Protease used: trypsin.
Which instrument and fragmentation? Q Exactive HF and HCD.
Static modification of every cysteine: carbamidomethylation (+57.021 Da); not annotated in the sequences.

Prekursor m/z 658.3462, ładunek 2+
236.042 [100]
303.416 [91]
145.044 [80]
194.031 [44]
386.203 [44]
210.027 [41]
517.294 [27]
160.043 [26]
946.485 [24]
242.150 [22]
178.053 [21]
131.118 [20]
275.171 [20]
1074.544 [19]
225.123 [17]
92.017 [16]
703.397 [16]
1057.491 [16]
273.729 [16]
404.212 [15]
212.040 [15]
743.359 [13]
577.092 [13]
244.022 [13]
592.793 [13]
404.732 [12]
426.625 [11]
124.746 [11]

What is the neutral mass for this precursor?
With 1.00728 as the proton mass, (m/z − 1.00728) × 2 = 1314.678 Da.

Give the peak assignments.
275.171 = y2+ +QK | 404.212 = y3+ +E | 517.294 = y4+ +I | 703.397 = y6+ +SV | 946.485 = y8+ +DQ | 1074.544 = y9+ +Q | 242.150 = b2+ +IQ | 386.203 = y3-H2O+ | 592.793 = y10-H2O++ | 225.123 = b2-NH3+

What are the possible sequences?
IQQDQSVIEQK 99%